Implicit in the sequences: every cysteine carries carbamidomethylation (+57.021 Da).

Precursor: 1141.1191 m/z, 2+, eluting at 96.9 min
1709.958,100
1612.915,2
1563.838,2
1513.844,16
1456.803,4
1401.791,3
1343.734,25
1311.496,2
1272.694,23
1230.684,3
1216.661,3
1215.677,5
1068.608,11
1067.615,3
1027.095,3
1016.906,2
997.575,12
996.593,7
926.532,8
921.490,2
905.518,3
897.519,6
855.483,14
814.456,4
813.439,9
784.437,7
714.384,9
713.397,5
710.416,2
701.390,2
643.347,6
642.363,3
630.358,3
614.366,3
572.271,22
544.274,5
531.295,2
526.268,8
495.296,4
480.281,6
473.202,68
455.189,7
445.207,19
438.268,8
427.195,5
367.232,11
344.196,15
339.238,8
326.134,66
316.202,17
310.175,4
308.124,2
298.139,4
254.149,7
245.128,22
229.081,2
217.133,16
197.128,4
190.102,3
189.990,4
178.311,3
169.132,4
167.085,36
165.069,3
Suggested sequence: (+27.99)-EAPFVPVGIAGFAAIVAYGLYK - strong
Mods: formylation on the N-terminus
Monoisotopic mass: 2280.2194 Da
Bonds covered: 17 of 21
Protein: HIG1 domain family member 1A, mitochondrial (HIGD1A, Q9Y241)
Location: 26-47
Organism: Homo sapiens
Marked peaks:
1709.958,100 [y17]
1612.915,2 [y16]
1563.838,2 [unassigned]
1513.844,16 [y15]
1456.803,4 [y14]
1401.791,3 [unassigned]
1343.734,25 [y13]
1311.496,2 [unassigned]
1272.694,23 [y12]
1230.684,3 [unassigned]
1216.661,3 [unassigned]
1215.677,5 [y11]
1068.608,11 [y10]
1067.615,3 [unassigned]
1027.095,3 [unassigned]
1016.906,2 [unassigned]
997.575,12 [y9]
996.593,7 [unassigned]
926.532,8 [y8]
921.490,2 [unassigned]
905.518,3 [unassigned]
897.519,6 [unassigned]
855.483,14 [y17^2+]
814.456,4 [unassigned]
813.439,9 [unassigned]
784.437,7 [unassigned]
714.384,9 [y6]
713.397,5 [unassigned]
710.416,2 [unassigned]
701.390,2 [unassigned]
643.347,6 [y5]
642.363,3 [unassigned]
630.358,3 [unassigned]
614.366,3 [unassigned]
572.271,22 [b5]
544.274,5 [a5]
531.295,2 [unassigned]
526.268,8 [unassigned]
495.296,4 [unassigned]
480.281,6 [y4]
473.202,68 [b4]
455.189,7 [b4-18]
445.207,19 [a4]
438.268,8 [PVGIA internal]
427.195,5 [unassigned]
367.232,11 [PVGI internal]
344.196,15 [PFV internal]
339.238,8 [unassigned]
326.134,66 [b3]
316.202,17 [unassigned]
310.175,4 [y2]
308.124,2 [b3-18]
298.139,4 [a3]
254.149,7 [PVG internal]
245.128,22 [PF internal]
229.081,2 [b2]
217.133,16 [PF-28 internal]
197.128,4 [VP internal]
190.102,3 [unassigned]
189.990,4 [unassigned]
178.311,3 [unassigned]
169.132,4 [VP-28 internal]
167.085,36 [unassigned]
165.069,3 [unassigned]

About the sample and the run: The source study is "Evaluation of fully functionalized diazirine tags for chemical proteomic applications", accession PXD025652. This sample is of Homo sapiens origin. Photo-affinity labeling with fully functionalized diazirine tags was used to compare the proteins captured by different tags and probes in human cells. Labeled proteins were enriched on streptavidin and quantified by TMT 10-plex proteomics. Protease for the digest: trypsin. MS2 spectra: HCD, acquired on Orbitrap Fusion Lumos.